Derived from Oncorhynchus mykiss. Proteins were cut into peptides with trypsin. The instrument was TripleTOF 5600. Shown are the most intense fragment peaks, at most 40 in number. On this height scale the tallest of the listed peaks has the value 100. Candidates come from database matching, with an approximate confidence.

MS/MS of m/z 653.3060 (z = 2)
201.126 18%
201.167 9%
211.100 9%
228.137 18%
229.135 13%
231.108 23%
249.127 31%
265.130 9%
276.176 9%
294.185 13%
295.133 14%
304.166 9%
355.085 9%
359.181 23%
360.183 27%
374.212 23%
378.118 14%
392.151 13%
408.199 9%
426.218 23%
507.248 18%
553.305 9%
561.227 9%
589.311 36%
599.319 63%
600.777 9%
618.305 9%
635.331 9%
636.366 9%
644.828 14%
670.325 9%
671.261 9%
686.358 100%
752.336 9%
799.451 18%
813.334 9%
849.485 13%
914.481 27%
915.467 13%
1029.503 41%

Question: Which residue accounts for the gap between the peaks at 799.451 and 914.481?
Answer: Measured gap 115.030 versus residue mass 115.027: a match to aspartate (D).

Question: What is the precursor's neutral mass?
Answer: Multiplying (m/z − 1.00728) by 2 gives a neutral mass of 1304.597 Da.

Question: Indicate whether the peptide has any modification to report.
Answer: No modification to report.

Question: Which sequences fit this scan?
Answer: EFDDLSPQAQR
ID confidence: 99%

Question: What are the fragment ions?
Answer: internal LS (201.126); a2 (249.127); y3 (374.212); b3 (392.151); y5 (599.319); y6 (686.358); y7 (799.451); y8 (914.481); y9 (1029.503)

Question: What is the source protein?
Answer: Calcium-transporting ATPase (A0A8C7U773), residues 655 to 665; the same sequence is also encoded elsewhere (other genes: 10).